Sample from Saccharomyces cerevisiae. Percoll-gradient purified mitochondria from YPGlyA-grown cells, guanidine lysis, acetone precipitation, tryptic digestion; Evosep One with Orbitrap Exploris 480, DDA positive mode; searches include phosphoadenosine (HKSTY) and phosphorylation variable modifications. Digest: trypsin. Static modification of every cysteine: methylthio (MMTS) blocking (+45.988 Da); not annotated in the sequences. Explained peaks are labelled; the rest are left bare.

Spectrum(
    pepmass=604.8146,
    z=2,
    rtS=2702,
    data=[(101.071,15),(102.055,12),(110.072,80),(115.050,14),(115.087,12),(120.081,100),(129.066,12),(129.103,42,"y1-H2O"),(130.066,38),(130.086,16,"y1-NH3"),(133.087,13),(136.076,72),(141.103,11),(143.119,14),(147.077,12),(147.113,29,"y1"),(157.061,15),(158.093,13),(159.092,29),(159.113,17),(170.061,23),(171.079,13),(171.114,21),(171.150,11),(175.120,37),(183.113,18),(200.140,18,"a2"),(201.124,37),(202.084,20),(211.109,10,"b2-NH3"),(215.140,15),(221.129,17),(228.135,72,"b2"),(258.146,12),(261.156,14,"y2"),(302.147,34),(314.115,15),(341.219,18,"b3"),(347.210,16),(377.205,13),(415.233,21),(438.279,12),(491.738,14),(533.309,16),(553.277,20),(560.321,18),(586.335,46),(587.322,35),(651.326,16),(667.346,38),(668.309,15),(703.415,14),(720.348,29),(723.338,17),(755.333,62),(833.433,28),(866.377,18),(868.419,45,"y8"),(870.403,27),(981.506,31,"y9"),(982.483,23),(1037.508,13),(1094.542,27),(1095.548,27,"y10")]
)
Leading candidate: INIPPPNDSNK (confidence 0.95)
Molecular formula: C52H85N15O18 | Monoisotopic mass: 1207.6197 Da | Precursor error: -4.2 ppm | Source protein: Tyrosine-protein phosphatase 2 (PTP2, P29461) | Position in protein: 234-244 | Species: Saccharomyces cerevisiae | Order not fixed by the main ion series: P4-S9